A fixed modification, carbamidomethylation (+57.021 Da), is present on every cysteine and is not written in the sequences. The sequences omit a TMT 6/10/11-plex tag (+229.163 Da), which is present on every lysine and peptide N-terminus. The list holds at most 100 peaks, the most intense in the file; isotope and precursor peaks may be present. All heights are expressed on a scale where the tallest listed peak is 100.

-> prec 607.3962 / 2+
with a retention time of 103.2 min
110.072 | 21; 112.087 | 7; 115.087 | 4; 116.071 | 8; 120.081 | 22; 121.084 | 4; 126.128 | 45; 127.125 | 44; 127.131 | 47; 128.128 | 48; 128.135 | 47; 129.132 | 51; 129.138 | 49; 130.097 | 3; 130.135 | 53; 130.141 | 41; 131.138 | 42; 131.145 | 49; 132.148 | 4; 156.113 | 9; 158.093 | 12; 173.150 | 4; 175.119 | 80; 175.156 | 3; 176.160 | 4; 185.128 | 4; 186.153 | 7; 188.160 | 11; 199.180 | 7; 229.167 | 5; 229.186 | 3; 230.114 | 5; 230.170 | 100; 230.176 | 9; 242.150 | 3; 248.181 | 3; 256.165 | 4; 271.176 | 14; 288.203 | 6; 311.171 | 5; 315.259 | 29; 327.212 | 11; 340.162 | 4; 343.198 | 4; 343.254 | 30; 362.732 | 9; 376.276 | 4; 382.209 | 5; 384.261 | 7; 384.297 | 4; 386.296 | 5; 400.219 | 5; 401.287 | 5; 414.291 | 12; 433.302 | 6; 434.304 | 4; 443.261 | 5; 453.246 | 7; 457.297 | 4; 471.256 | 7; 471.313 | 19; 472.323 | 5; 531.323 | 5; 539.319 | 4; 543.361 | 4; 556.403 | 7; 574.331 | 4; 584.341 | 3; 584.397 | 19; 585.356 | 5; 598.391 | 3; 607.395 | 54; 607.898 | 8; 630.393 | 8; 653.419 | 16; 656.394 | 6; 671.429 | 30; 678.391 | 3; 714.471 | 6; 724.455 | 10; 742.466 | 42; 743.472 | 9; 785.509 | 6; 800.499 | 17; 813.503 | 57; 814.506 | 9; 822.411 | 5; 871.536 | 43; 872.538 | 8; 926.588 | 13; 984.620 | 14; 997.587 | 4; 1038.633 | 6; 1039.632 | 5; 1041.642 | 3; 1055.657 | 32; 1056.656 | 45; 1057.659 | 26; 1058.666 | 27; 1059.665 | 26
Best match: LAGLSAALLR
Chance of being right: 0.99
Mods: only the fixed ones; Elemental formula: C52[13C]4H101N14[15N]O14; Monoisotopic mass: 1212.7757 Da; Share of listed intensity explained: 74%; Cleavages seen: 9 of 9
Annotated peaks: R-NH3 immonium (112.087), tag reporter (126.128), tag reporter (127.125), tag reporter (127.131), tag reporter (128.128), tag reporter (128.135), tag reporter (129.132), tag reporter (129.138), tag reporter (130.135), tag reporter (130.141), tag reporter (131.138), tag reporter (131.145), tag reporter iso1 (132.148), y1-NH3 (158.093), y1 (175.119), AL internal (185.128), SAA internal (230.114), tag ion (230.170), AGL internal (242.150), AAL internal (256.165), y2-NH3 (271.176), y2 (288.203), a1 (315.259), LSAA internal (343.198), b1 (343.254), y3-NH3 (384.261), a2 (386.296), y3 (401.287), b2 (414.291), b3 (471.313), y4 (472.323), y5 (543.361), a4 (556.403), b4 (584.397), p-H2O 2+ (598.391), p 2+ (607.395), p 2+ iso1 (607.898), y6 (630.393), b5-H2O (653.419), b5 (671.429), a6 (714.471), b6-H2O (724.455), b6 (742.466), b6 iso1 (743.472), a7 (785.509), y8 (800.499), b7 (813.503), b7 iso1 (814.506), y9 (871.536), y9 iso1 (872.538), b8 (926.588)

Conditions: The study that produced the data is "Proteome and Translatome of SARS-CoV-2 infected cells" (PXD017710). Sample source (organism): Homo sapiens. Conditions of this sample: run type: fraction series; material: cells; fraction: 8. Digestion enzyme: trypsin. MS instrument: Q Exactive HF | fragmentation: HCD.